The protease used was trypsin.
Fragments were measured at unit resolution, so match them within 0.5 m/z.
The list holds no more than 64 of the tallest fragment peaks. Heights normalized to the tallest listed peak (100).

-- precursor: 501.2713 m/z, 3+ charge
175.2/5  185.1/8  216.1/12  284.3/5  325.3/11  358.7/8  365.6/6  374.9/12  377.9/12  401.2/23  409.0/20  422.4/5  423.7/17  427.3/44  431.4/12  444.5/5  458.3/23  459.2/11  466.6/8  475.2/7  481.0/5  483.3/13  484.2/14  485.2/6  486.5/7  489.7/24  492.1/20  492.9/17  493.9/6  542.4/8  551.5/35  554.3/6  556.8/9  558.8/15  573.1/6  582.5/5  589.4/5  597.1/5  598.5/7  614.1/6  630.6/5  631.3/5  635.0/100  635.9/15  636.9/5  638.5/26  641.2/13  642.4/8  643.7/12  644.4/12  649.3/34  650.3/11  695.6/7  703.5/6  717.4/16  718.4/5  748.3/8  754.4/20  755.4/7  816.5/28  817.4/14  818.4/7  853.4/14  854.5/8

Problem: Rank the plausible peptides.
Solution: TNPQTVLVFTPER (confidence 99%)

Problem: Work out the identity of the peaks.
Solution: 175.2 -> y1; 216.1 -> b2; 325.3 -> y5^2; 374.9 -> y6^2; 377.9 -> b7^2; 401.2 -> y3; 427.3 -> b8^2; 431.4 -> y7^2; 484.2 -> y4-H2O; 551.5 -> b10^2; 631.3 -> y5-H2O; 635.0 -> y11-H2O^2; 641.2 -> b6; 643.7 -> y11^2; 649.3 -> y5; 650.3 -> y5 iso1; 748.3 -> y6; 754.4 -> b7; 755.4 -> b7 iso1; 853.4 -> b8; 854.5 -> b8 iso1

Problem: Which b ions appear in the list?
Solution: b2, b6, b7, b8 and b10.

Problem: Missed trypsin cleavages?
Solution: The peptide contains none.